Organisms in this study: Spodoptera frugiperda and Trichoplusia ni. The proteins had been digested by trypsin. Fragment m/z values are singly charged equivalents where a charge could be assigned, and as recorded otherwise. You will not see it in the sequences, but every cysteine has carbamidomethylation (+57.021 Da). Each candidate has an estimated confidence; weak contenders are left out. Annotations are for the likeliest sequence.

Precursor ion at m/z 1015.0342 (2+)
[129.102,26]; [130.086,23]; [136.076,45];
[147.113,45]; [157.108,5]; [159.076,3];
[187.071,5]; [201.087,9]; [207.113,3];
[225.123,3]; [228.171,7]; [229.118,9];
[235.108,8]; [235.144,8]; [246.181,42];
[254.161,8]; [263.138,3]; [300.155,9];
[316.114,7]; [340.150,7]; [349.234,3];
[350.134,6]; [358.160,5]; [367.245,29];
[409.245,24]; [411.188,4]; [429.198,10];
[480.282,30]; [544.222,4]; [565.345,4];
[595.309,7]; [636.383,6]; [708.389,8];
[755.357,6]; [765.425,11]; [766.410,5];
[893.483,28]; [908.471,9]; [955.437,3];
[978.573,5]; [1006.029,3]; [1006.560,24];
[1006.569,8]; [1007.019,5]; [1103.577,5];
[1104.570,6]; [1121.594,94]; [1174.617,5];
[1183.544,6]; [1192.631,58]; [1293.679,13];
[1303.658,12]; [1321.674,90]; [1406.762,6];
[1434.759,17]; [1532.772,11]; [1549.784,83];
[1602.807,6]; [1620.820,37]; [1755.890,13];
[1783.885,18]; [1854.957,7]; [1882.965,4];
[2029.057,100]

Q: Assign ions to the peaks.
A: y1 (147.113), y2 (246.181), y3 (409.245), y4 (480.282), y5 (595.309), y6 (708.389), y8 (908.471), b2 (254.161), b3 (367.245), b5 (565.345), b6 (636.383), b7 (765.425), b8 (893.483), b9 (1006.569), b10 (1121.594), b11 (1192.631), b12 (1321.674), b13 (1434.759), b14 (1549.784), b15 (1620.820), b16 (1783.885), b17 (1882.965), y1-H2O (129.102), y1-NH3 (130.086), y2-H2O (228.171), y17-H2O (1854.957), b3-H2O (349.234), b10-H2O (1103.577), b10-NH3 (1104.570), b11-H2O (1174.617), b12-H2O (1303.658), b14-NH3 (1532.772), b15-H2O (1602.807), a9 (978.573), a12 (1293.679), a13 (1406.762), a16 (1755.890), p-H2O^2+ (1006.029), p (2029.057), int DA-CO (159.076), int DA (187.071), int AE (201.087), int AY-CO (207.113), int LD (229.118), int AY (235.108), int YV-CO (235.144), int YV (263.138), int LDA (300.155), int DAE (316.114), int ELD-H2O (340.150), int DAY (350.134), int ELD (358.160), int LDAE (429.198), immonium Y (136.076)

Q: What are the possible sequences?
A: RPIPTAEQLDAELDAYVK
Match confidence: very strong, 99%
Lower-ranked matches: none

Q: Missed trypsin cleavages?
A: No, none.